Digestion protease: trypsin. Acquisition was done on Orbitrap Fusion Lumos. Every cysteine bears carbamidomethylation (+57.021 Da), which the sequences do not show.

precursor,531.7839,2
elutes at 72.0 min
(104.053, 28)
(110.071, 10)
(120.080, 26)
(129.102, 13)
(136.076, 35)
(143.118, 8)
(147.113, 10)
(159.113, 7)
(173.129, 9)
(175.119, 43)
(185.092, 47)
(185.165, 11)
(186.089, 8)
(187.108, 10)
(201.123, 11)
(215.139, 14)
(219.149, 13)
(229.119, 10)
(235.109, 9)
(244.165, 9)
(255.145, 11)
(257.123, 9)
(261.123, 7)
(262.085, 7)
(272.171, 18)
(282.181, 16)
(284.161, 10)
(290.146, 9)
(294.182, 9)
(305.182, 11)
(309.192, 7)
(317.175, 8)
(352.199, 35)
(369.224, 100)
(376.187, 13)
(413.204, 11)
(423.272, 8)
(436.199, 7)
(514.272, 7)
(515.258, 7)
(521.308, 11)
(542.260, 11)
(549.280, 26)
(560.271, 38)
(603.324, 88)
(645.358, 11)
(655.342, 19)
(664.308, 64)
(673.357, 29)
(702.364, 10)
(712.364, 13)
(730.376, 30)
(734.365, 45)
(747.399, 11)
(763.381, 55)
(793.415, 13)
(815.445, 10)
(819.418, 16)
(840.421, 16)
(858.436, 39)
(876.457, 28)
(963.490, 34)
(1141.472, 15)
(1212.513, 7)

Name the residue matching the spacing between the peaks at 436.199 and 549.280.
A gap of 113.081 fits leucine or isoleucine (L/I), residue mass 113.084.

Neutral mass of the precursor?
The m/z less the proton mass (1.00728), all multiplied by 2, is 1061.553 Da.

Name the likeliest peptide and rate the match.
VSLVDLTCR
Conf.: firm

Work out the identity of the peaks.
175.119: y1 | 436.199: y3 | 549.280: y4 | 664.308: y5 | 763.381: y6 | 876.457: y7 | 963.490: y8 | 187.108: b2 | 282.181: b3-18 | 159.113: a2

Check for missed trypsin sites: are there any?
It has none.

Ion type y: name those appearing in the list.
y1, y3, y4, y5, y6, y7 and y8.

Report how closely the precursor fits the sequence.
-0.6 ppm, based on a calculated m/z of 531.7842.